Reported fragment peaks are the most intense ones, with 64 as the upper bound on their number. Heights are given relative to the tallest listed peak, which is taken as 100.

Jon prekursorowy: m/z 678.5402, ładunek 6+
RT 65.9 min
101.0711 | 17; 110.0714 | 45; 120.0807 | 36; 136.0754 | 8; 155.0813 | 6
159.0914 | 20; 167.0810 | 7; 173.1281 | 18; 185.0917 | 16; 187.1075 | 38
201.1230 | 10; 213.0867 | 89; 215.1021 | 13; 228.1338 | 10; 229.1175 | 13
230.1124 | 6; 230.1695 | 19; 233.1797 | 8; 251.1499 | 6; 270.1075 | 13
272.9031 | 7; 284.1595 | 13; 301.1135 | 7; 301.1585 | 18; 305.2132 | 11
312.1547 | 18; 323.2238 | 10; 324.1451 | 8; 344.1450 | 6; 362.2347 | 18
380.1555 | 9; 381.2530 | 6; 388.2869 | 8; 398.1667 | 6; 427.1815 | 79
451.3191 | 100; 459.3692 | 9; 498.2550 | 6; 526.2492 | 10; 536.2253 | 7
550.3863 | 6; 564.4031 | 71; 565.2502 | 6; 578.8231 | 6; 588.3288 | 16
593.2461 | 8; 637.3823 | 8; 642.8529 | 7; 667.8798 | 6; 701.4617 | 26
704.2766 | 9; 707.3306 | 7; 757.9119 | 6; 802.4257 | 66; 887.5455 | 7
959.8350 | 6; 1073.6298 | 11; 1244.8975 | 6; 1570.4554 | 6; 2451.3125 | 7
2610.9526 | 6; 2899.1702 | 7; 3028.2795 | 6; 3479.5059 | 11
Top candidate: (+304.21)-GPEVDIRDPK(+304.21)VDIDVPDVDVQGPDWHLK(+304.21), probability 0.90
Modifications: a TMTpro tag on the N-terminus, a TMTpro tag on K10 and a TMTpro tag on K28
Precursor error: -0.4 ppm
Matched intensity: 52%
Protein: Neuroblast differentiation-associated protein AHNAK (AHNAK, Q09666)
Taxon: Homo sapiens
Measured neutral mass: 4065.198 Da
Residues the ladder does not order: P2-E3, V4-D5, I6-V20, G22-D24
Peaks accounted for: {"Imm-Q": 101.0711, "Imm-H": 110.0714, "Imm-W": 159.0914, "int. GPD": 270.1075, "cleaved tag": 305.2132, "int. DVP": 312.1547, "int. EVD": 344.1450, "b1": 362.2347, "int. QGPD": 398.1667, "int. DVPD": 427.1815, "y1": 451.3191, "int. PDVDV": 526.2492, "int. PDWH": 536.2253, "y2": 564.4031, "y7^2": 578.8231, "b3": 588.3288, "y8^2": 642.8529, "y3": 701.4617, "b5": 802.4257, "y4": 887.5455, "b17-H2O": 2451.3125}

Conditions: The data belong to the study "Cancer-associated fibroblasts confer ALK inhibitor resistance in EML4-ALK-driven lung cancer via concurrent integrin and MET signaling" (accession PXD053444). This sample is of Homo sapiens origin. Recorded for this sample: run type: fraction series; extract: whole proteome (no phospho-enrichment); tmt channels: vehicle (DMSO) or ALK inhibitor (AL1), monoculture or coculture with fibroblasts, 4 replicates each; fraction: 11. Proteolysis was carried out with trypsin. Spectra were recorded on Q Exactive using HCD fragmentation.